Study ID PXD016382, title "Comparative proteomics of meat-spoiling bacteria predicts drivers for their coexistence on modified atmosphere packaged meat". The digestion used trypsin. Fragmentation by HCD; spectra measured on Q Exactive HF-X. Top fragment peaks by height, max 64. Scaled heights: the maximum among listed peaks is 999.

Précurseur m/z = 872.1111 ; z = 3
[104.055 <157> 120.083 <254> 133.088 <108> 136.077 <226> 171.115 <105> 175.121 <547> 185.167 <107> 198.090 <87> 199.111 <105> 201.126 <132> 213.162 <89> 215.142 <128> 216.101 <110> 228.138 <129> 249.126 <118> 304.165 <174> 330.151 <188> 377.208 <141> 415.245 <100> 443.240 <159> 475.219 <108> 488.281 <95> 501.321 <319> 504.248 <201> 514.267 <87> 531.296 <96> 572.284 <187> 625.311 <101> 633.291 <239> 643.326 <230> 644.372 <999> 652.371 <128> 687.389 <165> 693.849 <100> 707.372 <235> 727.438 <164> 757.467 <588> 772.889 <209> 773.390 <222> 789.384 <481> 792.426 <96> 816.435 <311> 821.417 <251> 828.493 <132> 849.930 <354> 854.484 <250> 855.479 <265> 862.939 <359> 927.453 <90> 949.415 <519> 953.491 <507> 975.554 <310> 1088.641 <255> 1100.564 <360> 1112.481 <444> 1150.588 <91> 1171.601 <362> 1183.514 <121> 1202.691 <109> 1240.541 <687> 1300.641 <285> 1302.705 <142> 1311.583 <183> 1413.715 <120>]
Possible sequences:
1) FNRPIVTFINTAGAYC[+57.0215]GVEAEER - 0.99
Formula: C115H176N32O36S | Monoisotopic mass: 2613.2646 Da | Precursor mass error: +17.9 ppm | Share of listed intensity explained: 35% | Bond coverage: 14 of 22 | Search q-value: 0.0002 | Protein's organism: Carnobacterium maltaromaticum | Residues the ladder does not order: F1-V6, T7-F8, G17-V18, A20-E21
What each peak is: 120.083 -> imm(F), 136.077 -> imm(Y), 175.121 -> y1, 304.165 -> y2, 488.281 -> b8(2+), 504.248 -> y4, 633.291 -> y5, 652.371 -> b11(2+), 727.438 -> b6, 789.384 -> y7, 949.415 -> y8, 975.554 -> b8, 1088.641 -> b9, 1112.481 -> y9, 1183.514 -> y10, 1202.691 -> b10, 1240.541 -> y11, 1311.583 -> y12
Likely co-fragmented peptide: TPMLEAFHEADNVLR (2+, m/z 871.94): 199.111 -> b2, 330.151 -> b3, 443.240 -> b4, 501.321 -> y4, 572.284 -> b5, 687.389 -> y6, 816.435 -> y7, 927.453 -> b8, 953.491 -> y8, 1100.564 -> y9, 1171.601 -> y10, 1300.641 -> y11